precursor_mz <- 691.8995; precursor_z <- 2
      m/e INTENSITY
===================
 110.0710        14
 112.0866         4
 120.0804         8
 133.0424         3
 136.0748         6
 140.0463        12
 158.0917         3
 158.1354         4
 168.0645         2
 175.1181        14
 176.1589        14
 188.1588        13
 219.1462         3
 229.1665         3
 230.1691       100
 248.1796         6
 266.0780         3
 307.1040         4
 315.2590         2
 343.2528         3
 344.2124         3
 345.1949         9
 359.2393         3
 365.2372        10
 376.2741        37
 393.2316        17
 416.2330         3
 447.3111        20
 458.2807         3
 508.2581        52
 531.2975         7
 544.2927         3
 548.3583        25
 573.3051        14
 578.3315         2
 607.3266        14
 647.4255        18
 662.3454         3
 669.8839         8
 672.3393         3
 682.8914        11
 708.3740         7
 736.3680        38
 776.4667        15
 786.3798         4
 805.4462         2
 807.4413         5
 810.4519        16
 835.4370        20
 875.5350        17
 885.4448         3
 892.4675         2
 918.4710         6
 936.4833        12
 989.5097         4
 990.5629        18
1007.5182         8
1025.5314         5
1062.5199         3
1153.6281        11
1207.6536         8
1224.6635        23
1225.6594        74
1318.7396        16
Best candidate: [TMT6plex]-YDVEVTAK[TMT6plex] 0.99
Formula: C57[13C]8H105N11[15N]2O19
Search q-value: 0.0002
Identified fragments: 136.0748 = immonium Y, 230.1691 = tag ion, 365.2372 = a1, 376.2741 = y1, 393.2316 = b1, 447.3111 = y2, 508.2581 = b2, 548.3583 = y3, 607.3266 = b3, 647.4255 = y4, 682.8914 = prec-H2O 2+, 708.3740 = a4, 736.3680 = b4, 776.4667 = y5, 807.4413 = a5, 835.4370 = b5, 875.5350 = y6, 918.4710 = b6-H2O, 936.4833 = b6, 989.5097 = b7-H2O, 990.5629 = y7, 1007.5182 = b7

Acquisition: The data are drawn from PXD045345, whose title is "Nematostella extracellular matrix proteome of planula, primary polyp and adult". Source organism: Nematostella vectensis. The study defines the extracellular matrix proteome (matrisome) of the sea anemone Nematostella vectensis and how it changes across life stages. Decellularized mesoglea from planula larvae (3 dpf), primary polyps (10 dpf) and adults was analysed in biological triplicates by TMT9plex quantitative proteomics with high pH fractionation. Recorded for this sample: material: decellularized mesoglea (extracellular matrix). Digested with trypsin. Instrument for these spectra: Q Exactive.